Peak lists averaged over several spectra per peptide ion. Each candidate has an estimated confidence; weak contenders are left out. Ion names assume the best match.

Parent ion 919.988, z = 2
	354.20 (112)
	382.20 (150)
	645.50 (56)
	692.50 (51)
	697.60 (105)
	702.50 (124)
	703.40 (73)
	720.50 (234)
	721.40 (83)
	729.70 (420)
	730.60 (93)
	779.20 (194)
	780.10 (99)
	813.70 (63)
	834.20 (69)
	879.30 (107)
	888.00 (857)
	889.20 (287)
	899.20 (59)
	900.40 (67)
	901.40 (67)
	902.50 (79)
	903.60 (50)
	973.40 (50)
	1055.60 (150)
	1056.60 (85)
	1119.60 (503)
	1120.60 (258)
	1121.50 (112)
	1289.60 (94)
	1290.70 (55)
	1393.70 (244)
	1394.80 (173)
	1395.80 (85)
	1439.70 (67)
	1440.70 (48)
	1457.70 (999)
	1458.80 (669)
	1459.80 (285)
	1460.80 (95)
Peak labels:
354.20: a4
382.20: b4
692.50: a8
702.50: b8-H2O
720.50: b8
721.40: b8 13C
729.70: y13(2+)
779.20: y14(2+)
834.20: y15-H2O(2+)
1119.60: y9
1120.60: y9 13C
1289.60: y11
1290.70: y11 13C
1439.70: y13-H2O
1457.70: y13
1458.80: y13 13C
Putative peptide: GPQVPAGLPM[+15.9949]TEEQLKK [90%]
PTMs: oxidation on M10
Elemental formula: C80H135N21O26S
Share of listed intensity explained: 55%
Cleavages seen: 4 of 16
From protein: Ribosomal RNA small subunit methyltransferase H (rsmH, P60390)
Location: 259-275
Taxon: Escherichia coli

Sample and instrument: Species: Escherichia coli. Peptide fragmentation: CID. Expect fragment mass errors of up to 0.5 m/z.